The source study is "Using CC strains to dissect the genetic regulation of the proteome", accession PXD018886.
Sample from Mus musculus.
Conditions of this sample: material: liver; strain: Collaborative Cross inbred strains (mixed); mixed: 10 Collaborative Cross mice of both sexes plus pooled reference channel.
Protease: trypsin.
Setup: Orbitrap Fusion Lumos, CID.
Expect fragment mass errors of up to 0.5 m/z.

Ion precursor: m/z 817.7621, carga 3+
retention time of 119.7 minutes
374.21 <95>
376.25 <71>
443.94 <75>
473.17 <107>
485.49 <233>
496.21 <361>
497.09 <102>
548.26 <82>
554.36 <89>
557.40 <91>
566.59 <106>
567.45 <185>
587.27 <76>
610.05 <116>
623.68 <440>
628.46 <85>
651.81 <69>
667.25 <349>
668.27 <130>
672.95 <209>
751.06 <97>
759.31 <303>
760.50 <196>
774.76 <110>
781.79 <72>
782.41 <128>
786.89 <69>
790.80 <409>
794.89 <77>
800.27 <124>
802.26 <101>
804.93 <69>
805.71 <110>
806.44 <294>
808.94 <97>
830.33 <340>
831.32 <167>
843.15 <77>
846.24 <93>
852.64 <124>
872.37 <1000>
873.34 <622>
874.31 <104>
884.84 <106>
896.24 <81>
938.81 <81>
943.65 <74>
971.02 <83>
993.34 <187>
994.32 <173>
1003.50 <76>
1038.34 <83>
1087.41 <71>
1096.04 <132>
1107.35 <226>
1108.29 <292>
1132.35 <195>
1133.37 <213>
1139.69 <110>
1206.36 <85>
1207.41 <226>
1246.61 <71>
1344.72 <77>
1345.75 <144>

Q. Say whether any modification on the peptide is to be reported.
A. Yes, list a TMT 6/10/11-plex tag on the N-terminus.

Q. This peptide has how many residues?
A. Residues: 19.

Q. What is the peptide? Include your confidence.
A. [TMT6plex]-VLDAMLPYLVNYYGNPHSR (almost certain, 99%)

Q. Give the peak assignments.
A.
496.21 y4
497.09 y4 M+1
554.36 y9(2+)
623.68 b9(2+)
667.25 y6
668.27 y6 M+1
672.95 b10(2+)
759.31 b5
790.80 y13(2+)
830.33 y7
831.32 y7 M+1
872.37 b6
873.34 b6 M+1
993.34 y8
1096.04 b17(2+)
1107.35 y9
1206.36 y10
1344.72 b10

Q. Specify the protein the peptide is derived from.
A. Cysteine desulfurase (Nfs1, Q9Z1J3), residues 75 to 93.